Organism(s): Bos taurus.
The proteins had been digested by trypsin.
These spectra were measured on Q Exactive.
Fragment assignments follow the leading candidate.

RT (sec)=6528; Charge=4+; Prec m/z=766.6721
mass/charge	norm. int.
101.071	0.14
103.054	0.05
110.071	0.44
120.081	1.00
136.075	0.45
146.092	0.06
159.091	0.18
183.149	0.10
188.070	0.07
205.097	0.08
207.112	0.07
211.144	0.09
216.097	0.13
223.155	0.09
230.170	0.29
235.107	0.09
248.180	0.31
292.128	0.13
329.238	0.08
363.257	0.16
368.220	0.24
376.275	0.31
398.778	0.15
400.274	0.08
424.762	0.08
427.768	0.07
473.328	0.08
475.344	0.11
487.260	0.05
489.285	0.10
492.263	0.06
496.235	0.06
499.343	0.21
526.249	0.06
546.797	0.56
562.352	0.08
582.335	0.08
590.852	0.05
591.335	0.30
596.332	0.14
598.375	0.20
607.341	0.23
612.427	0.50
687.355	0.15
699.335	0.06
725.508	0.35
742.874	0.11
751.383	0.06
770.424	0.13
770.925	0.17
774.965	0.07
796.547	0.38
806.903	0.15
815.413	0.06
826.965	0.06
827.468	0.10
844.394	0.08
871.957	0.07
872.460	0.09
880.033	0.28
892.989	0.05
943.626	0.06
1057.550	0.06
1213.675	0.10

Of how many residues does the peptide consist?
The peptide has 22 residues.

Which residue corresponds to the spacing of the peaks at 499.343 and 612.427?
Gap 113.084: leucine or isoleucine (L/I), residue mass 113.084.

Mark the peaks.
101.071 [immonium Q]; 110.071 [immonium H]; 120.081 [immonium F]; 136.075 [immonium Y]; 207.112 [int. FS-CO]; 216.097 [int. SQ]; 230.170 [tag ion]; 235.107 [int. FS]; 292.128 [int. QY]; 400.274 [b2]; 427.768 [y5++]; 499.343 [b3]; 607.341 [y8++]; 612.427 [b4]; 687.355 [y9++]; 725.508 [b5]; 742.874 [y10-NH3++]; 751.383 [y10++]; 796.547 [b6]; 806.903 [y11-NH3++]; 815.413 [y11++]; 871.957 [y12++]; 872.460 [y12++ M+1]; 1213.675 [y8]

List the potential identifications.
[+229.1629]-GLVLIAFSQYLQQC[+57.0215]PFDEHVK[+229.1629]L (prob. 99%)

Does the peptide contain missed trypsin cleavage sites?
The peptide has 1, after K21.

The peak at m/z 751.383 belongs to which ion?
Peak m/z 751.383 -> y10++: the last 10 residues (QCPFDEHVKL), charge 2+.

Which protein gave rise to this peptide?
Albumin (ALB, P02769), residues 45 to 66.